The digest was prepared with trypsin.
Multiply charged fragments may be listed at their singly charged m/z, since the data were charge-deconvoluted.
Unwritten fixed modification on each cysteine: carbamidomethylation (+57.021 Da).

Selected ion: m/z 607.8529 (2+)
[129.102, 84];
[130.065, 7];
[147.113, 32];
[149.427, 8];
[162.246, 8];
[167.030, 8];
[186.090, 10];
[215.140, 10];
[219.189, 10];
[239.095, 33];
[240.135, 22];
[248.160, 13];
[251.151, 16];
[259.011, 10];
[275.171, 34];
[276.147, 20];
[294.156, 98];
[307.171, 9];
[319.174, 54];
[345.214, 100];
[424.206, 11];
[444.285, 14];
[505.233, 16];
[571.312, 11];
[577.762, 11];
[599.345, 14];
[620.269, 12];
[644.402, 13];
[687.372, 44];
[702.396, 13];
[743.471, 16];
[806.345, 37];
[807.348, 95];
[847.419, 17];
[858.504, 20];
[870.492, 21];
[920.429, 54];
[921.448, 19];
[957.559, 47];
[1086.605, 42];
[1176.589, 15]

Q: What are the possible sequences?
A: KEVDVISVPTK (confidence 0.99)

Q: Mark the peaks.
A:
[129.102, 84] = y1-H2O;
[130.065, 7] = unassigned;
[147.113, 32] = y1;
[149.427, 8] = unassigned;
[162.246, 8] = unassigned;
[167.030, 8] = unassigned;
[186.090, 10] = unassigned;
[215.140, 10] = unassigned;
[219.189, 10] = unassigned;
[239.095, 33] = unassigned;
[240.135, 22] = b2-H2O;
[248.160, 13] = y2;
[251.151, 16] = unassigned;
[259.011, 10] = unassigned;
[275.171, 34] = unassigned;
[276.147, 20] = unassigned;
[294.156, 98] = unassigned;
[307.171, 9] = unassigned;
[319.174, 54] = unassigned;
[345.214, 100] = y3;
[424.206, 11] = unassigned;
[444.285, 14] = y4;
[505.233, 16] = unassigned;
[571.312, 11] = b5;
[577.762, 11] = unassigned;
[599.345, 14] = parent-NH3²⁺;
[620.269, 12] = unassigned;
[644.402, 13] = y6;
[687.372, 44] = unassigned;
[702.396, 13] = unassigned;
[743.471, 16] = y7;
[806.345, 37] = unassigned;
[807.348, 95] = unassigned;
[847.419, 17] = unassigned;
[858.504, 20] = y8;
[870.492, 21] = b8;
[920.429, 54] = unassigned;
[921.448, 19] = unassigned;
[957.559, 47] = y9;
[1086.605, 42] = y10;
[1176.589, 15] = unassigned

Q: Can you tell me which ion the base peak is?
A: The ion observed at m/z 345.214 is y3. It represents the last 3 residues (PTK), charge 1+.

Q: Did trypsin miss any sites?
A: The peptide has 1, after K1.

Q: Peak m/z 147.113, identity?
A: Identity of m/z 147.113: y1 - the last residue (K), charge 1+.